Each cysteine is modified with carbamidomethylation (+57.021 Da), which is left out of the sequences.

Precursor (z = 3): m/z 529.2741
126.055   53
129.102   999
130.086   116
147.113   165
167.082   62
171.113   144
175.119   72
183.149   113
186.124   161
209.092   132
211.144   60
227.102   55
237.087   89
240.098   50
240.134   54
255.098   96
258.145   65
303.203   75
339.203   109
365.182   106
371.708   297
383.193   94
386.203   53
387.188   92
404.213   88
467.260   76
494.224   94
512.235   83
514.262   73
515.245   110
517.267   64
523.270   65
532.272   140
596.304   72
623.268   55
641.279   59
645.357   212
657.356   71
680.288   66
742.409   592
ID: (+42.01)-ETKEEGKPLQQEK (near certain)
Calculated mass: 1584.7995 Da
Bond coverage: 6 of 12
Protein: Neurofilament medium polypeptide (NEFM, P07197)
Species: Homo sapiens
Observed mass: 1584.800 Da
Stretches of unproven order: E1-T2, K3-K7, Q11-E12
Identified fragments: 129.102 = y1-H2O+, 130.086 = y1-NH3+, 147.113 = y1+, 183.149 = int PL-CO, 186.124 = int GK, 211.144 = int PL, 255.098 = b2-H2O+, 258.145 = y2-H2O+, 339.203 = int PLQ, 371.708 = y6++, 383.193 = b3-H2O+, 386.203 = y3-H2O+, 387.188 = y3-NH3+, 404.213 = y3+, 467.260 = int PLQQ, 512.235 = b4-H2O+, 514.262 = y4-H2O+, 515.245 = y4-NH3+, 523.270 = precursor-H2O+++, 532.272 = y4+, 596.304 = int PLQQE, 641.279 = b5-H2O+, 645.357 = y5+, 657.356 = y11++, 742.409 = y6+

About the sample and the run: Derived from Homo sapiens. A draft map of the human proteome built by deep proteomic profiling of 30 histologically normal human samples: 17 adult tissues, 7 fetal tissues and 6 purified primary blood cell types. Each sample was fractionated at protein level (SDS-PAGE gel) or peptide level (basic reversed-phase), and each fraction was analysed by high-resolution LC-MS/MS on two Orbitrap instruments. The sample: clinical group: histologically normal; time: adult; material: spinal cord; extract: SDS-PAGE gel protein fractionation; method: gel fractionation, LTQ Orbitrap Elite; fraction: 05. The proteins had been digested by trypsin. The data were collected using HCD fragmentation.